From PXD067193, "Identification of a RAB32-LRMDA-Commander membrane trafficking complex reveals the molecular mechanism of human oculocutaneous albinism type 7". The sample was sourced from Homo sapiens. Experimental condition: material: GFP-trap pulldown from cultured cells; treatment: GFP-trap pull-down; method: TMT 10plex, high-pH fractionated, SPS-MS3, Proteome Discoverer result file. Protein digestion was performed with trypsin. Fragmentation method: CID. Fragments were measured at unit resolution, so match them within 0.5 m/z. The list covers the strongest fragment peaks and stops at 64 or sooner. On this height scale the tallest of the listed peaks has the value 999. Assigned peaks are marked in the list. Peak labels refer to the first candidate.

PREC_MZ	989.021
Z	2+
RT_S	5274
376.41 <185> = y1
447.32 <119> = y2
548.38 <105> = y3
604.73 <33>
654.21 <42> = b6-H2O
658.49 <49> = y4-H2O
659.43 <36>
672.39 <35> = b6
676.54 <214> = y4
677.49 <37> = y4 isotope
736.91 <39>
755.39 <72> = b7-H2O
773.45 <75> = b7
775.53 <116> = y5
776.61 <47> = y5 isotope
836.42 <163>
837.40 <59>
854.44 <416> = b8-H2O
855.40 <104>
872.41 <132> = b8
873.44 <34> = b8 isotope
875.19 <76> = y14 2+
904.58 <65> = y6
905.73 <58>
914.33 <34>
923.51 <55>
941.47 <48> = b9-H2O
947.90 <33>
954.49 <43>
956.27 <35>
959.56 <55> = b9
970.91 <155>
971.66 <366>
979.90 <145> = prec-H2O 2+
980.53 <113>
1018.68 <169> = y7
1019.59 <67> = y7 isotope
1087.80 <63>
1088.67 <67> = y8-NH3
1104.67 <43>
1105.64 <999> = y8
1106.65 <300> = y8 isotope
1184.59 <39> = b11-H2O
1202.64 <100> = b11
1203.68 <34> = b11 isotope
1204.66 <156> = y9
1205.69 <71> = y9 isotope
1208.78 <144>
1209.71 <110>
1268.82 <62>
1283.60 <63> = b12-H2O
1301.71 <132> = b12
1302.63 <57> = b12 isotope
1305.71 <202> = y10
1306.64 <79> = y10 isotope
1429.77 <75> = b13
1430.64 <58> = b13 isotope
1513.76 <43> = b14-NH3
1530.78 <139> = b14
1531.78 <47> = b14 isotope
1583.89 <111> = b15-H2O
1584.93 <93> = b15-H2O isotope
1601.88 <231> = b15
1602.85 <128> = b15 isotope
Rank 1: DIQDSLTVSNEVQTAK[TMT6plex] - near certain
Formula: C80[13C]4H142N21[15N]O32 | Monoisotopic mass: 1976.0265 Da | Backbone bonds with an ion: 11 of 15 | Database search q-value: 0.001 | Observed mass: 1976.027 Da | Order not shown by the fragments: D1-I2, Q3-L6